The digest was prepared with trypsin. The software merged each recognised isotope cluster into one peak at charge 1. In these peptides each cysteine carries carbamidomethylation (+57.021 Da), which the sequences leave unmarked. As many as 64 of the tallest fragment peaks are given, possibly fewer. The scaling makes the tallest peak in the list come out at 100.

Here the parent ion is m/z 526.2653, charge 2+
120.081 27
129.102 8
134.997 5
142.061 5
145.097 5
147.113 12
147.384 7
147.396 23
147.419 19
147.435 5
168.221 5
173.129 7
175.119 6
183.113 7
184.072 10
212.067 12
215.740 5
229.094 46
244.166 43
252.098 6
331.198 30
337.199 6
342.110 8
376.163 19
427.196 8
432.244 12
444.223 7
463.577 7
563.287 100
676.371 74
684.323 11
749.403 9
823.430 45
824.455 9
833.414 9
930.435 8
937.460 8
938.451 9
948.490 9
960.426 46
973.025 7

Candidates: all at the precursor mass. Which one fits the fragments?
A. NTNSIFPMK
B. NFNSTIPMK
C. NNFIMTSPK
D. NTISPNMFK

C; NNFIMTSPK. Match counts for b and y ions: 1 for A, 3 for B, 9 for C and 1 for D.

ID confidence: 99%
Peak identities: 563.287: y5, 676.371: y6, 229.094: b2, 823.430: y7, 244.166: y2, 331.198: y3, 120.081: imm F, 376.163: b3, 212.067: b2-NH3, 432.244: y4, 147.113: y1, 129.102: y1-H2O